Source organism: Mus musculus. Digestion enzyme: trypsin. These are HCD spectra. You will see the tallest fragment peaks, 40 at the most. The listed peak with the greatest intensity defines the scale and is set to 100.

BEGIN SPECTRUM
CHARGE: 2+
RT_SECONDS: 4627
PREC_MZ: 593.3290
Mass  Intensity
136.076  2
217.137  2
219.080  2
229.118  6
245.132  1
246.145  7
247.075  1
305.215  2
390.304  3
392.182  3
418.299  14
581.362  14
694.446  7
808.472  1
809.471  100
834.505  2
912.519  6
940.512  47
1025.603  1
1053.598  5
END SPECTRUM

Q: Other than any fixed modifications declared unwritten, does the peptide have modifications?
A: Yes, this peptide carries a TMTpro tag on the N-terminus.

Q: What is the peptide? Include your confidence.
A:
- [TMTpro]-IYLDMLN (confidence 99%)

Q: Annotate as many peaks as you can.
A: 136.076 imm. Y, 217.137 int ML-CO, 219.080 int DM-CO, 229.118 y2-NH3, 245.132 int ML, 246.145 y2, 247.075 int DM, 305.215 intact tag, 390.304 a1, 392.182 int YLD, 418.299 b1, 581.362 b2, 694.446 b3, 809.471 b4, 912.519 a5, 940.512 b5, 1025.603 a6, 1053.598 b6

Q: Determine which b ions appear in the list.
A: b1, b2, b3, b4, b5 and b6.

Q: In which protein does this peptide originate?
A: Exportin-1 (Xpo1, Q6P5F9), residues 713 to 719.